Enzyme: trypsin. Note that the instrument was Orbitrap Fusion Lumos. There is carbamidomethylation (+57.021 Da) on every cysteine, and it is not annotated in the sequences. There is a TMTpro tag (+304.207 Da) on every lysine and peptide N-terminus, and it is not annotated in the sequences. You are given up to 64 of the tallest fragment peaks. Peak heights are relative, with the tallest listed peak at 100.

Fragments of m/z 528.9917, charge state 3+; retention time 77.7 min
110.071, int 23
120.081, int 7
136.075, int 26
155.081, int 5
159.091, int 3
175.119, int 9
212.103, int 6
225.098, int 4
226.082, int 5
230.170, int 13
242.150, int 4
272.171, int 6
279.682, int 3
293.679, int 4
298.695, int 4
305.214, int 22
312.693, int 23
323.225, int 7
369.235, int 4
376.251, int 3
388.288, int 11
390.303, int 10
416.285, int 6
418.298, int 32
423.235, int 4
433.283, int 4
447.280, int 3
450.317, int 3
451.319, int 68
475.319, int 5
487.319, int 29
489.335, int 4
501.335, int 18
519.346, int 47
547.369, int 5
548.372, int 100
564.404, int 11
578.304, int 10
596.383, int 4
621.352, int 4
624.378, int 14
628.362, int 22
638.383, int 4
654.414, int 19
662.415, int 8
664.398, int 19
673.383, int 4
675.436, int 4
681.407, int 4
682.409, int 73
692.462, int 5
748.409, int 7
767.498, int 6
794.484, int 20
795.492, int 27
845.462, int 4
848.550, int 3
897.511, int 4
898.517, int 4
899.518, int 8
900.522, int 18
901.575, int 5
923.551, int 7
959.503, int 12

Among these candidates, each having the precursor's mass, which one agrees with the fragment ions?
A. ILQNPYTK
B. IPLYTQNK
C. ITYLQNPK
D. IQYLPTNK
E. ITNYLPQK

C

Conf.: 99%
Fragment assignments: 451.319 is y1, 548.372 is y2, 662.415 is y3, 418.298 is b1, 519.346 is b2, 682.409 is b3, 795.492 is b4, 923.551 is b5, 501.335 is b2-H2O, 664.398 is b3-H2O, 390.303 is a1, 654.414 is a3, 767.498 is a4, 212.103 is int. NP, 242.150 is int. LQ, 136.075 is Imm-Y, 305.214 is cleaved tag